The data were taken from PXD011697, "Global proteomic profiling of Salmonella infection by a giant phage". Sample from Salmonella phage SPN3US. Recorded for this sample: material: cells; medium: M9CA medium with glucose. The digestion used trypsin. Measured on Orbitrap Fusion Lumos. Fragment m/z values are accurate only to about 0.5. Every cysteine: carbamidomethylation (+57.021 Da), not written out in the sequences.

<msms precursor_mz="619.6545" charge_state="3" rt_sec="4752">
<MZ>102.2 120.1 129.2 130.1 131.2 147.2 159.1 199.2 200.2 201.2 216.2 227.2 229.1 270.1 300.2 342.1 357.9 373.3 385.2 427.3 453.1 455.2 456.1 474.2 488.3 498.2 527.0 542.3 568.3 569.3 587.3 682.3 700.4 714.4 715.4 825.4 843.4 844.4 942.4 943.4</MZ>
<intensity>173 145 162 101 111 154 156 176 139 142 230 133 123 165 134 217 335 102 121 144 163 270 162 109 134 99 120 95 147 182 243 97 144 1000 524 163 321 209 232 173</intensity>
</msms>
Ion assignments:
m/z 129.2: y1-18
m/z 147.2: y1
m/z 159.1: b2
m/z 270.1: b3-18
m/z 357.9: y6^2+
m/z 373.3: y3
m/z 385.2: b8-18^2+
m/z 474.2: b5
m/z 488.3: y4
m/z 569.3: b6-18
m/z 587.3: b6
m/z 682.3: b7-18
m/z 700.4: b7
m/z 714.4: y6
m/z 715.4: y6 M+1
m/z 825.4: y7-18
m/z 843.4: y7
m/z 844.4: y7 M+1
m/z 942.4: y8
m/z 943.4: y8 M+1
Ranking:
- ASEGELLSQVEPEDLIK (confidence 0.99)
Molecular formula: C80H133N19O31
Monoisotopic mass: 1855.9415 Da
Matched intensity: 61%
Cleavages seen: 10 of 16
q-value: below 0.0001